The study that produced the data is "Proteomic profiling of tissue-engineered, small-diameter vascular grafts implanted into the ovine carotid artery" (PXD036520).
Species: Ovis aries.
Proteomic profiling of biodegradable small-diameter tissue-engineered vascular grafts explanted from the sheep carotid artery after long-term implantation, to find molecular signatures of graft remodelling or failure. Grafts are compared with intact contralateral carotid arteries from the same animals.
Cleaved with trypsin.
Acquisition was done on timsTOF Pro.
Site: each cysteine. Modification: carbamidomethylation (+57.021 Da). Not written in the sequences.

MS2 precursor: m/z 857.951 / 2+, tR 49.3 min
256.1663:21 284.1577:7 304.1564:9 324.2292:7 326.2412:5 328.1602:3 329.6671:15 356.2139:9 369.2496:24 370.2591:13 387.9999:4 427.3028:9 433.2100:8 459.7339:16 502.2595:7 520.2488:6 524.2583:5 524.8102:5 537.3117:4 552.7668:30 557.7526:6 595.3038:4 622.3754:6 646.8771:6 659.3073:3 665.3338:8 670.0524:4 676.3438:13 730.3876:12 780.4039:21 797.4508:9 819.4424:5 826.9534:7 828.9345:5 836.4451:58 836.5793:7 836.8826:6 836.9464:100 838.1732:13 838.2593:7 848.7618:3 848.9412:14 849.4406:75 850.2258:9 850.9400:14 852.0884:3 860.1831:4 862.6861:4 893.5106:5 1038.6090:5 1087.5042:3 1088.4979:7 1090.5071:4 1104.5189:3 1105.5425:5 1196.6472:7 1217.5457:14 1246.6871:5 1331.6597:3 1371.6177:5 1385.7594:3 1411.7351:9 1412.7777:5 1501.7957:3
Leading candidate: [Carbamyl]-LVILEGELERSEER
Est. probability: 85%
Other possibilities: other, probability 15%
Modified residues: carbamylation on the N-terminus | Explained intensity: 35% | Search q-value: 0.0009 | Order not fixed by the main ion series: L1-V2, L4-E5, L8-E9, R10-S11, E13-R14
Fragment matches: 256.1663 (b2+) | 304.1564 (y2+) | 326.2412 (int VIL) | 369.2496 (b3+) | 433.2100 (y3+) | 459.7339 (y7++) | 524.2583 (y8++) | 552.7668 (y9++) | 659.3073 (y5-NH3+) | 676.3438 (y5+) | 797.4508 (b7+) | 848.9412 (p-H2O++) | 849.4406 (p-NH3++) | 1087.5042 (y9-NH3+) | 1104.5189 (y9+) | 1411.7351 (b12+)